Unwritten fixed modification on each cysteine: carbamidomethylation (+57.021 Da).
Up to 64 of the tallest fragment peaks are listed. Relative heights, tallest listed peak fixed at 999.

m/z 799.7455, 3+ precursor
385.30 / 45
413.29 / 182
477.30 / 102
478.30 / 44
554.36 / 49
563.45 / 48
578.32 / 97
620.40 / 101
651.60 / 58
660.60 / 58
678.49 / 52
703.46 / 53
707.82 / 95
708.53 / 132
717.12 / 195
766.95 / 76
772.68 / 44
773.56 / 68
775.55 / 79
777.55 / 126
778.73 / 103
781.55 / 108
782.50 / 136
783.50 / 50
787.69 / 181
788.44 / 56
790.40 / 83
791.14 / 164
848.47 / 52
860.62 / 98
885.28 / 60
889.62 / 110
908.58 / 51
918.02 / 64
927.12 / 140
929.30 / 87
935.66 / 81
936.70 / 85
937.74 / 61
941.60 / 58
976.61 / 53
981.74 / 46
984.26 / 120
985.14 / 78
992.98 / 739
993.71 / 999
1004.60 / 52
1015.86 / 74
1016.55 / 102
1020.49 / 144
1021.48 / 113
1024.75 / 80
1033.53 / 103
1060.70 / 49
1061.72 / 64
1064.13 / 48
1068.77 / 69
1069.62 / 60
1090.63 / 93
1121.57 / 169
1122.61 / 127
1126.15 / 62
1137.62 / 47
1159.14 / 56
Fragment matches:
563.45  y5
620.40  y6
848.47  y8
976.61  y10
1033.53  y11
860.62  y17++
992.98  y20++
413.29  b4
777.55  b8
1137.62  b11
775.55  b16++
889.62  b18++
918.02  b19++
1090.63  b22++
1126.15  b23++
935.66  y19-H2O++
984.26  y20-H2O++
Proposed peptide: ANNIPPAVCSLVQGGADIGTLMAK
Estimated confidence: 0.90
Lower-ranked matches: n/a
PTMs: only the fixed ones | Elemental formula: C102H173N29O33S2 | Error: -1.9 ppm | Share of listed intensity explained: 30% | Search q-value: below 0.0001 | Precursor neutral mass: 2396.215 Da

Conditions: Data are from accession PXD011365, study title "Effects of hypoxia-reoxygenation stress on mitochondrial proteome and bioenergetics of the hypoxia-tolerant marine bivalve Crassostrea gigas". Material from Magallana gigas was analysed. Conditions of this sample: material: gill mitochondria; extract: phosphoprotein-enriched mitochondrial proteins. Digestion of the proteins employed trypsin. The fragment scans are low resolution (about ±0.5 m/z).